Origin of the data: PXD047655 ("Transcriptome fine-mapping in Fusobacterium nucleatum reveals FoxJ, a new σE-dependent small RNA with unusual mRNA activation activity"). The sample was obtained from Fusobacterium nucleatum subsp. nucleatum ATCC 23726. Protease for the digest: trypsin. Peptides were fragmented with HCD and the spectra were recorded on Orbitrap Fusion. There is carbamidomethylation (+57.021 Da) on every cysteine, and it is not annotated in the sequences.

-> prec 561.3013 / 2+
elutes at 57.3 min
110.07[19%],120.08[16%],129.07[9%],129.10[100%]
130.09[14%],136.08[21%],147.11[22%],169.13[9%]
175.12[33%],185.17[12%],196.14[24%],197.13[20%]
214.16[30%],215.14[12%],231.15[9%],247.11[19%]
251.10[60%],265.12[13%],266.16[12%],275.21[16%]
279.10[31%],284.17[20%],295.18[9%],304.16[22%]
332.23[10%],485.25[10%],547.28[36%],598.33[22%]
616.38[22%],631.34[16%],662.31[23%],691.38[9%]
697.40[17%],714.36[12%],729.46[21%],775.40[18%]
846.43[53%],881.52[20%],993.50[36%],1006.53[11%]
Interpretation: KFALDAVSDR [99%]
Elemental formula: C49H80N14O16; Calculated monoisotopic mass: 1120.5877 Da; Intensity explained: 24%; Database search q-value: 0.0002; Taxon: Fusobacterium nucleatum; Measured neutral mass: 1120.588 Da
Interpreted peaks: 120.08: immonium F; 175.12: y1; 547.28: y5; 662.31: y6; 775.40: y7; 846.43: y8; 993.50: y9
Likely co-fragmented peptide: QIALVLNSHK (2+), giving 147.11: y1; 284.17: y2; 485.25: y4; 598.33: y5; 697.40: y6; 881.52: y8